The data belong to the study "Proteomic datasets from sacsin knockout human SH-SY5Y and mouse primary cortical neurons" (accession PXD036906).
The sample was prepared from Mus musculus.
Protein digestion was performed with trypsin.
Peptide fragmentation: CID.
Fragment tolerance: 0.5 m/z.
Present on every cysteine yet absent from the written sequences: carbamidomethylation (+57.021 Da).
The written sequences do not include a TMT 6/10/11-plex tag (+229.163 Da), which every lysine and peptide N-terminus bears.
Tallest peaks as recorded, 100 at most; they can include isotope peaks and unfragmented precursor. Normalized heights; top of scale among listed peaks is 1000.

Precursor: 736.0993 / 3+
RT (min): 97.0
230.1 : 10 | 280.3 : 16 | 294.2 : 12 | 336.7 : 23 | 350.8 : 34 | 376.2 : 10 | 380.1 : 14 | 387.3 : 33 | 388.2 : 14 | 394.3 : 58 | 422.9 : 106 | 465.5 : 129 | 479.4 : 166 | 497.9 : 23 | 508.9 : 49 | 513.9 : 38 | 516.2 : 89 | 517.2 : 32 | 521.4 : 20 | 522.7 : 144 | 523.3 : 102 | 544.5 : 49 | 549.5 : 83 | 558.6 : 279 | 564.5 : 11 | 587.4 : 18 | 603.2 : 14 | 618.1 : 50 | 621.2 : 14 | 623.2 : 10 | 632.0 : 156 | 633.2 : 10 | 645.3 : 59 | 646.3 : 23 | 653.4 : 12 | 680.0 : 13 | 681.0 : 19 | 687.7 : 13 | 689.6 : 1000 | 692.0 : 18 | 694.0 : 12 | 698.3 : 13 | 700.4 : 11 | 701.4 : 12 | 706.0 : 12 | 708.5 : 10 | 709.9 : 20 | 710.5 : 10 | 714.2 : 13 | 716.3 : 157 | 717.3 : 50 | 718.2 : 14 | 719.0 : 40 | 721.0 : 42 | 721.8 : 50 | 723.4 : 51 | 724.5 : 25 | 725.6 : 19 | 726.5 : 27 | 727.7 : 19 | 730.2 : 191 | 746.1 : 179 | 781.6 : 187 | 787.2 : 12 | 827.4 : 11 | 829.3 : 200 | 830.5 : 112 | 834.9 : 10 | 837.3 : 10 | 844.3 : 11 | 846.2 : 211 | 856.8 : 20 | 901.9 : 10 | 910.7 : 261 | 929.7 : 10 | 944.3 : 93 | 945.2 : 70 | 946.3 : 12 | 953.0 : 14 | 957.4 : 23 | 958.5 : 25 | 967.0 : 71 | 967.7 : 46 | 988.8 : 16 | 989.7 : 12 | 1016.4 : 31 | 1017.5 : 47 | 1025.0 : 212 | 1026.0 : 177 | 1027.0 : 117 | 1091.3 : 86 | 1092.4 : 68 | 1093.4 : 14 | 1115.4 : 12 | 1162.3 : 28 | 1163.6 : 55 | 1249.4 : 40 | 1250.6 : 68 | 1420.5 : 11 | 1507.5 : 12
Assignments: y3+ +LVR = 387.3, y4+ +E = 516.2, y5+ +E = 645.3, y6+ +A = 716.3, y7+ +I = 829.3, y8+ +D = 944.3, y9+ +F = 1091.3, y10+ +A = 1162.3, y11+ +S = 1249.4, b2++ +KL = 350.8, b3++ +S = 394.3, b4++ +G = 422.9, b5++ +L = 479.4, b6++ +S = 522.7, b7++ +A = 558.6, b8++ +F = 632.0, b9++ +D = 689.6, b10++ +I = 746.1, b11++ +A = 781.6, b12++ +E = 846.2, b13++ +E = 910.7, b14++ +L = 967.0, b15++ +V = 1016.4, prec-H2O+++ = 730.2, y4+ M+1 = 517.2, y5+ M+1 = 646.3, y6+ M+1 = 717.3, y7+ M+1 = 830.5, y8+ M+1 = 945.2, y9+ M+1 = 1092.4
Proposed sequence: KLSGLSAFDIAEELVR, probability 0.99
Monoisotopic mass: 2205.2775 Da
Mass error: -0.6 ppm
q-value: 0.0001
Neutral mass: 2205.276 Da
Residues whose order the peaks leave open: K1-L2